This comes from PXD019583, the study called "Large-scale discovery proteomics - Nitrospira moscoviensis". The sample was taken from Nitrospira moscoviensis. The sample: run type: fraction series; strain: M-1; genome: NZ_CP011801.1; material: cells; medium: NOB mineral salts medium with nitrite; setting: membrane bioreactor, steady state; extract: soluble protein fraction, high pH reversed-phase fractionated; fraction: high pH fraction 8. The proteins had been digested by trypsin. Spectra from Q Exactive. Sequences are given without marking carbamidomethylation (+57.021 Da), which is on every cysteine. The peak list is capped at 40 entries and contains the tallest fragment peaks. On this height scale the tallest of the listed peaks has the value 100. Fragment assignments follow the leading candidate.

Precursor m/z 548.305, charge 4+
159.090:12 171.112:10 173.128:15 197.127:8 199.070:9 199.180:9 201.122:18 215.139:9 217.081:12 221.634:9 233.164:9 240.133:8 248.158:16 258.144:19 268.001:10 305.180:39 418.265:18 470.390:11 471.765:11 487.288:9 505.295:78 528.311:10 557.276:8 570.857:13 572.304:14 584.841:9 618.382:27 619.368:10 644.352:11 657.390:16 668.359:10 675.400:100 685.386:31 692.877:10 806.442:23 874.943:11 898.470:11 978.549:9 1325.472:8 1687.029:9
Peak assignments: 248.158: y2 +TK, 305.180: y3 +G, 418.265: y4 +L, 505.295: y5 +S, 618.382: y6 +L, 675.400: y7 +G, 806.442: y8 +M, 572.304: b5, 685.386: b6 +I, 471.765: b8++ +KE, 528.311: b9++ +I, 584.841: b10++ +L, 692.877: b12++ +SE, 201.122: y4-NH3++, 487.288: y5-H2O, 657.390: y7-H2O, 668.359: b6-NH3, 619.368: b11-H2O++, 171.112: internal GL, 199.070: internal SE-H2O, 217.081: internal SE, 240.133: internal KE-H2O, 258.144: internal KE
Putative peptide: KSLNEIKEILSEMGLSLGTK [99%]
Molecular formula: C95H168N24O32S
Explained intensity: 75%
Protein's organism: Nitrospira moscoviensis